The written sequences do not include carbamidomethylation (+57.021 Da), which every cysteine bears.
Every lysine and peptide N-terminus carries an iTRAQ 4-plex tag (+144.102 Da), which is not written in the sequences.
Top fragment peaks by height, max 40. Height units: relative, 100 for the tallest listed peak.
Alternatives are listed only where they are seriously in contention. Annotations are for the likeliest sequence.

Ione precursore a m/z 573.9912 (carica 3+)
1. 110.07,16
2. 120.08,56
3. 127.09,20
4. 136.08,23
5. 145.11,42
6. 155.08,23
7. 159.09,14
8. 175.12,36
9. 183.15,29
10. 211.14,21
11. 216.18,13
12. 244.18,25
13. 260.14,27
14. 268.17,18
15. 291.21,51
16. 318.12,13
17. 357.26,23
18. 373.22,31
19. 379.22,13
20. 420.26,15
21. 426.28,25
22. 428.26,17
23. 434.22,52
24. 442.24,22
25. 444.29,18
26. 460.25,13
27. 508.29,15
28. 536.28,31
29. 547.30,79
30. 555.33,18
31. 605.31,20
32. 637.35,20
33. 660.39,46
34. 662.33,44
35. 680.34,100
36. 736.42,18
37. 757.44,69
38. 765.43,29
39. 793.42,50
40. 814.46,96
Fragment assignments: y1 = 175.12; y3 = 434.22; y4 = 547.30; y5 = 660.39; y6 = 757.44; y6++ = 379.22; y7 = 814.46; b1 = 260.14; b2 = 373.22; b3 = 536.28; b5 = 680.34; b6 = 793.42; y2-NH3 = 318.12; b4-H2O = 605.31; b5-H2O = 662.33; a3 = 508.29; a6 = 765.43; internal-GP-CO = 127.09; internal-GP = 155.08; internal-PL-CO = 183.15; internal-PL = 211.14; internal-IGP = 268.17; immonium Y = 136.08; whole tag = 145.11
Assignment: DLYSGLIGPLIVCR
Estimated confidence: 0.99
Theoretical neutral mass: 1718.9511 Da; Backbone bonds with an ion: 11 of 13; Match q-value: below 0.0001; Source protein: Ceruloplasmin (Cp, Q61147); Protein positions: 883-896; Organism: Mus musculus; Measured neutral mass: 1718.952 Da

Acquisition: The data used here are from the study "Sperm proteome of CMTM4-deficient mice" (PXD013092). The sample derives from Mus musculus. Experimental condition: material: sperm; itraq mix: Cmtm4 knockout and wild type. The proteins had been digested by trypsin. Data acquired on Q Exactive.